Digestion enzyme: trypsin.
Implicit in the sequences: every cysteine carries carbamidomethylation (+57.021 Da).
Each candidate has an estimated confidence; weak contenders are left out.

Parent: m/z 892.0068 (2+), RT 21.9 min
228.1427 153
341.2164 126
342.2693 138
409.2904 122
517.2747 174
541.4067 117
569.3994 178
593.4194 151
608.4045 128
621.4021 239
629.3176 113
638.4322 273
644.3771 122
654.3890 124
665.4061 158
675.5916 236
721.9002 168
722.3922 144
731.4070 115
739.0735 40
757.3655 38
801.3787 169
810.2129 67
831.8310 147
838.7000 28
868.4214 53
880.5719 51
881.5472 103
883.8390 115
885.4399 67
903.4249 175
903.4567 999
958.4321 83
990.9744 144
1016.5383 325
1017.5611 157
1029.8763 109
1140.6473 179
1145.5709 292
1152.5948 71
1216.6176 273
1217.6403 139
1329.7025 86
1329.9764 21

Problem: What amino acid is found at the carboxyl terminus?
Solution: Arginine, R.

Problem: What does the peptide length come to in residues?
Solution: 16 residues in total.

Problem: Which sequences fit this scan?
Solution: INILLAELGDSLNLER
Assignment confidence: very strong
Next best: none in contention

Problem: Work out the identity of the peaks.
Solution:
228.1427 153 none
341.2164 126 b(3)
342.2693 138 none
409.2904 122 none
517.2747 174 none
541.4067 117 none
569.3994 178 none
593.4194 151 none
608.4045 128 none
621.4021 239 b(6)-17
629.3176 113 none
638.4322 273 b(6)
644.3771 122 y(5)
654.3890 124 none
665.4061 158 none
675.5916 236 none
721.9002 168 y(13)(2+)
722.3922 144 none
731.4070 115 y(6)
739.0735 40 none
757.3655 38 none
801.3787 169 none
810.2129 67 none
831.8310 147 none
838.7000 28 none
868.4214 53 none
880.5719 51 none
881.5472 103 none
883.8390 115 none
885.4399 67 y(8)-18
903.4249 175 none
903.4567 999 y(8)
958.4321 83 none
990.9744 144 none
1016.5383 325 y(9)
1017.5611 157 none
1029.8763 109 none
1140.6473 179 none
1145.5709 292 y(10)
1152.5948 71 none
1216.6176 273 y(11)
1217.6403 139 none
1329.7025 86 y(12)
1329.9764 21 none

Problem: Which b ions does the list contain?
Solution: b3 and b6.